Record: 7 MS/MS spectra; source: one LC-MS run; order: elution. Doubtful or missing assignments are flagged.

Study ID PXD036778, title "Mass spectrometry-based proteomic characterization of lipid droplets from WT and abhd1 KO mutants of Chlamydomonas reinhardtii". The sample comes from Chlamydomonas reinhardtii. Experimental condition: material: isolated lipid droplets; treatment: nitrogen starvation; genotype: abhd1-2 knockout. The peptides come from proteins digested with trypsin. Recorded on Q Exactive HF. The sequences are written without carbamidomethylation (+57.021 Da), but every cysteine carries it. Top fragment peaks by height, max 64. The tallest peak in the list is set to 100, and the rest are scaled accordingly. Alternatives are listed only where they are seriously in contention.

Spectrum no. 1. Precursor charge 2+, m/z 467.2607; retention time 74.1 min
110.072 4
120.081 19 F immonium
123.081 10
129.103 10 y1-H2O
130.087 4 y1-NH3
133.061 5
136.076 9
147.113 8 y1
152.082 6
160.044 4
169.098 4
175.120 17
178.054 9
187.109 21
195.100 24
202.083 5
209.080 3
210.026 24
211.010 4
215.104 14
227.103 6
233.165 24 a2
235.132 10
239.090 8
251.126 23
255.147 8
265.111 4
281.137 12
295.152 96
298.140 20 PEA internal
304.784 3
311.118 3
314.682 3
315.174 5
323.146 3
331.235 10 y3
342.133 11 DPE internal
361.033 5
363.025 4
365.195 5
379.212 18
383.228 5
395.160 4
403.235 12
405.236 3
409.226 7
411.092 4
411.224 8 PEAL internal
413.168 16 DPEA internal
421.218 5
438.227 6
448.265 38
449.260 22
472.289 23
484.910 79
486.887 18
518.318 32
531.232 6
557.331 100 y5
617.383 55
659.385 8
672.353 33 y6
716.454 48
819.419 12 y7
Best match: LFDPEALK with an M+1 precursor - 99%
Bonds covered: 5 of 7

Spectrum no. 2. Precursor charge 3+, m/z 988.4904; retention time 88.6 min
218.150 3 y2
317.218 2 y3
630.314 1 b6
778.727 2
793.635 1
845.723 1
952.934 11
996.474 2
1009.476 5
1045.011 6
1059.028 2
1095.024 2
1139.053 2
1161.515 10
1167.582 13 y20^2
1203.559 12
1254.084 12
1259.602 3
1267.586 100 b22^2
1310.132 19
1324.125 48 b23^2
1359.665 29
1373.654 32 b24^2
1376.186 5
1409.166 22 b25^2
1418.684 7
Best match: VLSSQN[+0.9840]GREYLLEEEQRGGEEEIVAK - 60%; else none of these - 40%

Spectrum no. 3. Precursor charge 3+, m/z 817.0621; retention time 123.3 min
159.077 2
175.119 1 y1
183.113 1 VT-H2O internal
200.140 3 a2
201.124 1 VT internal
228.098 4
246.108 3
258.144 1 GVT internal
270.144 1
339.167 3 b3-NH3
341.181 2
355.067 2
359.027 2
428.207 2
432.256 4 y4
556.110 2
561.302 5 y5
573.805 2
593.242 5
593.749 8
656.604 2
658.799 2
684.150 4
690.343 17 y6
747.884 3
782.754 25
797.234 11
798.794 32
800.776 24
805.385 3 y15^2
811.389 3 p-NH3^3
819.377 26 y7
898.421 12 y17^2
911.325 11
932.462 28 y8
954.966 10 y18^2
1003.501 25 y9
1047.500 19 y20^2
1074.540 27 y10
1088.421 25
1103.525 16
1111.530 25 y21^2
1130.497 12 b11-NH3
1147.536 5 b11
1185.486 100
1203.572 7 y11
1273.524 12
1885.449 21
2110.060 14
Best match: QVQGQLGEDLGVEAALEEEGVTR and a sodium ion in place of a proton (+21.982 Da), position not fixed by the fragments - 90%

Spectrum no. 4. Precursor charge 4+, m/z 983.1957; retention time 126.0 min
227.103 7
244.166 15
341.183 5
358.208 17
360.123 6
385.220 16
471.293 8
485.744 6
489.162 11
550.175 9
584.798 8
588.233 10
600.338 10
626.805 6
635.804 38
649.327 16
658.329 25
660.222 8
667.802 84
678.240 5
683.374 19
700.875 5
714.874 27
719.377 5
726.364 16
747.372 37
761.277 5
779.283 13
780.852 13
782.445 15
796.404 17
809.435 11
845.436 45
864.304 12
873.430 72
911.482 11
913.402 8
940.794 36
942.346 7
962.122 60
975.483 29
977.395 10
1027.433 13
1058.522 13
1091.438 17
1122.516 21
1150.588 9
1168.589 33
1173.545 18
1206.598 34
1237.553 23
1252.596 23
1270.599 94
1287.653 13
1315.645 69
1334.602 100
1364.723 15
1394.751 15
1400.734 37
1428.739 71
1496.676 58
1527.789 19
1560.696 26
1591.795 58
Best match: unidentified

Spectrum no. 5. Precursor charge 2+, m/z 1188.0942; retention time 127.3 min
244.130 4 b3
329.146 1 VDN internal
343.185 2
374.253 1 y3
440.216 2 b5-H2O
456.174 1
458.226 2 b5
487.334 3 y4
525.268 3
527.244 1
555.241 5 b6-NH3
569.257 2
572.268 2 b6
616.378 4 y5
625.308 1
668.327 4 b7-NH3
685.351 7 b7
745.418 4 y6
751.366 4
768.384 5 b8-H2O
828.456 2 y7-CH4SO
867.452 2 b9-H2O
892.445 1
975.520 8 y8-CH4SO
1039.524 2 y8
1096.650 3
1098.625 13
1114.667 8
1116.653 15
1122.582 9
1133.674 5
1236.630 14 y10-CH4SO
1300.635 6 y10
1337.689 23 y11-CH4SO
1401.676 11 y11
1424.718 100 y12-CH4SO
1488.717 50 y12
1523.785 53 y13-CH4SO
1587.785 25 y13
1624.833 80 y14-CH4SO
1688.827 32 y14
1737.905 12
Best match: SGVVDNLTVSTNFFM[+15.9949]EELKAR with an M+2 precursor - 99%
Bonds covered: 13 of 20

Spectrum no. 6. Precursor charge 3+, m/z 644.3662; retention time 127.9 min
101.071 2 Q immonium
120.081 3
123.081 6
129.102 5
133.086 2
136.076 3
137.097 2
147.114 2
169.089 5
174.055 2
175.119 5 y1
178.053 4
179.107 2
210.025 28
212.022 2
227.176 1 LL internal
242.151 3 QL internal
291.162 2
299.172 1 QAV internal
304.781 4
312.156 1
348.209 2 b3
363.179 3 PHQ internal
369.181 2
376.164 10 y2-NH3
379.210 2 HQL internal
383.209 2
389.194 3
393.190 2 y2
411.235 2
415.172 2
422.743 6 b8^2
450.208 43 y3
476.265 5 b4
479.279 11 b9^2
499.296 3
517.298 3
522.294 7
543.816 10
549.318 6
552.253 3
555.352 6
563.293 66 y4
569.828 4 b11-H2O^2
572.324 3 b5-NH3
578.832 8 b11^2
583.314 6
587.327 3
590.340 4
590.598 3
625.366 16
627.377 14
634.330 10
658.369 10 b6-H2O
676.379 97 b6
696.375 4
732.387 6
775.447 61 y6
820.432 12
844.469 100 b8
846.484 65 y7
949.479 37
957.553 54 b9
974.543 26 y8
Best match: LPHQLSPALQAVLLGW[+31.9898]R - 90%
Mass error: -1.1 ppm
Bonds covered: 11 of 16

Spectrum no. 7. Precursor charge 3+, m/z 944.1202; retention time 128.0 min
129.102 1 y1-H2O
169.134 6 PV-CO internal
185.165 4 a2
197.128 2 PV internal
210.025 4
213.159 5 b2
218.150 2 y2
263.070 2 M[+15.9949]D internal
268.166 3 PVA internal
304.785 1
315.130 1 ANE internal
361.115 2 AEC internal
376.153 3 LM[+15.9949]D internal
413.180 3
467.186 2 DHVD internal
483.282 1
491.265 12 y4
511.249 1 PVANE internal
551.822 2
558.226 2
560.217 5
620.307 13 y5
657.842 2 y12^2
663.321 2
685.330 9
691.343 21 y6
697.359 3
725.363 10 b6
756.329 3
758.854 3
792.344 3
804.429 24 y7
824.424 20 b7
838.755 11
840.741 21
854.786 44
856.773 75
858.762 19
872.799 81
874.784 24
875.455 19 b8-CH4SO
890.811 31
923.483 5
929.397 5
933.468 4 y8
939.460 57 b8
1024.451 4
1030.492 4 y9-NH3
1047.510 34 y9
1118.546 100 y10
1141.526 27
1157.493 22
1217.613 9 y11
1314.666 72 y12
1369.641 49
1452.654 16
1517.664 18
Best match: VILM[+15.9949]DHVDW[+31.9898]LDMPVANELAECLAK - 70%; else VILM[+31.9898]DHVDWLDM[+15.9949]PVANELAECLAK - 10%; else VILMDHVDW[+31.9898]LDM[+15.9949]PVANELAECLAK - 5%
The fragments leave the site open.